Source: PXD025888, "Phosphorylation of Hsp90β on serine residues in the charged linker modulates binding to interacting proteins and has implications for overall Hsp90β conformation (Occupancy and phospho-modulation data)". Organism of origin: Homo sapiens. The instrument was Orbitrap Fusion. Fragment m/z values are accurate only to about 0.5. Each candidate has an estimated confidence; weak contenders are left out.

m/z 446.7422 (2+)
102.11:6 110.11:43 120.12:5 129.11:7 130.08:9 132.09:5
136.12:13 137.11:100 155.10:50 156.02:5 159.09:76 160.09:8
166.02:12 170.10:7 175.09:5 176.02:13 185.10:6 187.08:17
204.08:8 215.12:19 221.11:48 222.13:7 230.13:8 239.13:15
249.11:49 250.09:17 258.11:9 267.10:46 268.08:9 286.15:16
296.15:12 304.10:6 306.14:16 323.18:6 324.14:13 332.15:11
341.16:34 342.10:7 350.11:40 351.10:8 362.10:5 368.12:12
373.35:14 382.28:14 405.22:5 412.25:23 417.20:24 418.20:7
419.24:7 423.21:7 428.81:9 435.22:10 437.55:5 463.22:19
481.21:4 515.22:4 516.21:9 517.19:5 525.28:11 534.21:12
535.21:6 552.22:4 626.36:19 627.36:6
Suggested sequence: EHTLAWK(+8) [99%]
Modified residues: a heavy SILAC label on K7; Calculated mass: 891.4694 Da; Bond coverage: 6 of 6; Protein: Trifunctional purine biosynthetic protein adenosine-3 (GART, P22102); Position in protein: 14-20; Organism: Homo sapiens; Order not fixed by the main ion series: none
Peak assignments:
m/z 137.11: y1-H2O
m/z 159.09: imm(W)
m/z 155.10: y1
m/z 249.11: b2-H2O
m/z 267.10: b2
m/z 110.11: imm(H)
m/z 350.11: b3-H2O
m/z 341.16: y2
m/z 412.25: y3
m/z 626.36: y5
m/z 463.22: b4-H2O
m/z 239.13: a2
m/z 382.28: y6^2+
m/z 324.14: y2-NH3
m/z 534.21: b5-H2O
m/z 368.12: b3
m/z 525.28: y4
m/z 351.10: b3-H2O M+1
m/z 627.36: y5 M+1
m/z 102.11: a1
m/z 323.18: y2-H2O
m/z 481.21: b4
m/z 552.22: b5